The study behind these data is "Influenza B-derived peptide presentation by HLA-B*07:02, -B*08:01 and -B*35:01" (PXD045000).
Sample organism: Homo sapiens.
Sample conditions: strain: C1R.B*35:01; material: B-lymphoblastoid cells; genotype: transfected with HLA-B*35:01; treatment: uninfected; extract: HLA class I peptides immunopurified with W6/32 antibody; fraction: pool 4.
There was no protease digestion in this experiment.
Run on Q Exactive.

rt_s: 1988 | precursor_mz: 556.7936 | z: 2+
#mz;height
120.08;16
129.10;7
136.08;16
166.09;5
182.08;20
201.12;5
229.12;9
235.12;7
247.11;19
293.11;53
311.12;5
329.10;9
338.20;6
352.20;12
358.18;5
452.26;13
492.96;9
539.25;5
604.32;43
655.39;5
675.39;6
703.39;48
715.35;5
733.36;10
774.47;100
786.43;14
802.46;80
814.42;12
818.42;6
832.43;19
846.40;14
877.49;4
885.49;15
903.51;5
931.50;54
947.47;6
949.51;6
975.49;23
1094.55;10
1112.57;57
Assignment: FGRKDVVEY
Certainty: 98%
Mods: none
Error: +5.8 ppm
Matched intensity: 67%
Backbone bonds with an ion: 4 of 8
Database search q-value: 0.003
Organism: Homo sapiens
Annotation: 774.47 (a7), 802.46 (b7), 1112.57 (p), 931.50 (b8), 293.11 (y2-H2O), 703.39 (b6), 604.32 (b5), 182.08 (y1), 136.08 (imm Y), 352.20 (b6++), 229.12 (VE internal), 675.39 (a6), 201.12 (VE-CO internal), 311.12 (y2), 903.51 (a8)